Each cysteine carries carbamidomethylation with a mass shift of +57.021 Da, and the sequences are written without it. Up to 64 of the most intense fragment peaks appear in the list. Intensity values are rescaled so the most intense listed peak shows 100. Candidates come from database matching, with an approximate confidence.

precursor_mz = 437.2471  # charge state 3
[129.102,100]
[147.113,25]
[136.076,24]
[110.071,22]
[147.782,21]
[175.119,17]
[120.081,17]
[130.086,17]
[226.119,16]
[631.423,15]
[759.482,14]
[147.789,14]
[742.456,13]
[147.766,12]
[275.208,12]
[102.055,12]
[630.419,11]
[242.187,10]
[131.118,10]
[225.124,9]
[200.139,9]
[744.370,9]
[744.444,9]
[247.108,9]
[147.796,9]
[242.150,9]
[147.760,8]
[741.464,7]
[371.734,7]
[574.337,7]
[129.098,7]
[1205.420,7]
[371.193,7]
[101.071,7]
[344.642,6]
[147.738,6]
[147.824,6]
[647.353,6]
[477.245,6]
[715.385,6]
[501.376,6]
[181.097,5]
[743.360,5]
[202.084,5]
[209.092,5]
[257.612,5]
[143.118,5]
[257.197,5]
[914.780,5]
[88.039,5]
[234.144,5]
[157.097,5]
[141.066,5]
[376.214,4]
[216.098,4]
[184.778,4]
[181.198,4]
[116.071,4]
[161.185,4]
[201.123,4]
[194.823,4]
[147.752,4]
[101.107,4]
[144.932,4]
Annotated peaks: -
Best match: no peptide assigned

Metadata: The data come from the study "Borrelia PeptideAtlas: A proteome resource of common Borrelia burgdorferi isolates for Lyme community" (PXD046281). Species: Borreliella burgdorferi. Experimental condition: run type: fraction series; strain: B31-5A4; extract: total proteome, high pH reversed-phase fractionation; fraction: fraction 2.